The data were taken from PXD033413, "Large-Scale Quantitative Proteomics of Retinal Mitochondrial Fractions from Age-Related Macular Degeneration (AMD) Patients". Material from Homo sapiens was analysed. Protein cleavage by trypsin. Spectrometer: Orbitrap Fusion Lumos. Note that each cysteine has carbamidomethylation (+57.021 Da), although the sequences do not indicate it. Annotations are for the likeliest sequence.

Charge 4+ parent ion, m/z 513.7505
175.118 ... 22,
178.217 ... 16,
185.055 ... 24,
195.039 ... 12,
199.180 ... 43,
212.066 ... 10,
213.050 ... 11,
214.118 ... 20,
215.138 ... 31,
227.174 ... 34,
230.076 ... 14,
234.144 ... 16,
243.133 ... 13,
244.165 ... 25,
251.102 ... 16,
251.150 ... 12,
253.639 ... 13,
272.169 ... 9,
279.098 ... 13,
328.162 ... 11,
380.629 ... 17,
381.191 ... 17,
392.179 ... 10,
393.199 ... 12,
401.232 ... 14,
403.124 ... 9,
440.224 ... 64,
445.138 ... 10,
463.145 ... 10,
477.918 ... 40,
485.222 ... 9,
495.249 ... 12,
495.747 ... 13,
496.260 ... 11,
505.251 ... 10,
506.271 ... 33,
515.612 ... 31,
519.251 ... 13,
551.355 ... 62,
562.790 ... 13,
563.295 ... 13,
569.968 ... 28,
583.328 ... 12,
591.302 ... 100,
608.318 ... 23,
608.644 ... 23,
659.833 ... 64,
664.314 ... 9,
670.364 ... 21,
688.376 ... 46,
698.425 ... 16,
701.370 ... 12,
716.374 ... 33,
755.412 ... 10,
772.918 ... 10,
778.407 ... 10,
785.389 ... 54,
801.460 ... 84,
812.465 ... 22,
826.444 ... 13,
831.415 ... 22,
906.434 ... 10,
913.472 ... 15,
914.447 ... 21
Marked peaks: 175.118 y(1)+ | 212.066 b(2)-H2O+ | 213.050 b(2)-NH3+ | 230.076 b(2)+ | 253.639 y(4)++ | 392.179 int DYL | 440.224 y(11)+++ | 477.918 y(12)+++ | 506.271 y(4)+ | 515.612 y(13)+++ | 562.790 y(9)++ | 563.295 y(9)++ isotope | 569.968 y(14)+++ | 591.302 y(10)++ | 659.833 y(11)++ | 716.374 y(12)++ | 772.918 y(13)++ | 831.415 y(7)+
Candidate: DNDYLLHGHRPPMPSFR, 0.99
Mods: none
Elemental formula: C91H134N28O25S
Monoisotopic mass: 2050.9796 Da
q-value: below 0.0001
Protein: Adiponectin receptor protein 1 (ADIPOR1, Q96A54)
Species: Homo sapiens
Precursor neutral mass: 2050.973 Da
Stretches of unproven order: D1-N2, H9-R10, P11-M13, P14-F16